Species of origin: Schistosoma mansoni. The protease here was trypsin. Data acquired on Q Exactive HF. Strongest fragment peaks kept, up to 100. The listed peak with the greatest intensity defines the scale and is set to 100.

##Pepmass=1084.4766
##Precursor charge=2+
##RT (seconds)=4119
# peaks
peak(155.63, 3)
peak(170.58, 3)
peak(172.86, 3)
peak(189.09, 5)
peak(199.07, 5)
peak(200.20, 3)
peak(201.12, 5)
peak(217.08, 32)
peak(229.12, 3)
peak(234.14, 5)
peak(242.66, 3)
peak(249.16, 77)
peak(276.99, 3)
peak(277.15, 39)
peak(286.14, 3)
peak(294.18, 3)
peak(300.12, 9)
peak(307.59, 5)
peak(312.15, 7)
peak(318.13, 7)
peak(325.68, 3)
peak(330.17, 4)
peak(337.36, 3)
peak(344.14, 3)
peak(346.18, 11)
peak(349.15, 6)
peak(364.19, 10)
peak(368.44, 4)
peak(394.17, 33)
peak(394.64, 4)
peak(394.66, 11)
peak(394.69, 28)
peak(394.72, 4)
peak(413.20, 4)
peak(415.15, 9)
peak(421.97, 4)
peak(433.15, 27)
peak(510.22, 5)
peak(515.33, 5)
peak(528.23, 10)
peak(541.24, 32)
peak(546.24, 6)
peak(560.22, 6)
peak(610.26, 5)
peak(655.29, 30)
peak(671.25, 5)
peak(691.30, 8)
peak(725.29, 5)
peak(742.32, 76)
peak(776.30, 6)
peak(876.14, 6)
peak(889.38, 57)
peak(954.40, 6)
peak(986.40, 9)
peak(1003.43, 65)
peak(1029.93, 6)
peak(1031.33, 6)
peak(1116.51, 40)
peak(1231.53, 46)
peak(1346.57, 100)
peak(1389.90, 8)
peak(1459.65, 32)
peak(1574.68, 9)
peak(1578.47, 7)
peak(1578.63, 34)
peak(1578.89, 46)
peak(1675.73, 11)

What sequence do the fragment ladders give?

Neutral precursor mass: 2166.939 Da, from m/z 1084.4766 at charge 2+.

The y ladder begins at 19.018 (water plus a proton) and is read from the C-terminus:
y2 234.14: +215.12 = a gap consistent with K + S
y3 394.17: +160.03 = C(+57.02)
y4 541.24: +147.07 = F
y5 655.29: +114.05 = N
y6 742.32: +87.03 = S
y7 889.38: +147.06 = F
y8 1003.43: +114.05 = N
y9 1116.51: +113.08 = L/I
y10 1231.53: +115.02 = D
y11 1346.57: +115.04 = D
y12 1459.65: +113.08 = L/I
y13 1574.68: +115.03 = D
y14 1675.73: +101.05 = T
End of the y ladder to MH+: 492.22 = a stretch that the mass alone does not identify

The b-ion series, read from the N-terminus, with a start of 1.007 (one proton):
b2 277.15: +276.14 = a gap consistent with L/I + Y
b3 364.19: +87.04 = S

Between the cleavages of b 364.19 and y 1675.73, by the precursor mass: 129.03 = E

What the steps support is [276.14 Da]SETDLDDLNFSNFC(+57.02)[215.12 Da]; they leave the rest open. Mass does not tell L from I, so L stands for either.

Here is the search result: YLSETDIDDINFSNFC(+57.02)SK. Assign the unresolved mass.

276.14 Da is YL, whose residues add up to 276.147.
215.12 Da is SK, whose residues add up to 215.127.
Whole peptide: calculated 2166.942 Da, measured 2166.939.

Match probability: 0.99
Peak identities:
- 234.14: y2
- 394.17: y3
- 541.24: y4
- 655.29: y5
- 742.32: y6
- 889.38: y7
- 1003.43: y8
- 1116.51: y9
- 1231.53: y10
- 1346.57: y11
- 1459.65: y12
- 1574.68: y13
- 1675.73: y14
- 277.15: b2
- 364.19: b3
- 725.29: y6-NH3
- 986.40: y8-NH3
- 346.18: b3-H2O
- 691.30: b6-H2O
- 249.16: a2
- 189.09: internal-SE-CO
- 199.07: internal-SE-H2O
- 201.12: internal-LS
- 217.08: internal-SE
- 229.12: internal-DI
- 300.12: internal-SET-H2O
- 312.15: internal-LSE-H2O
- 318.13: internal-SET
- 330.17: internal-LSE
- 344.14: internal-DID
- 349.15: internal-NFS
- 433.15: internal-SETD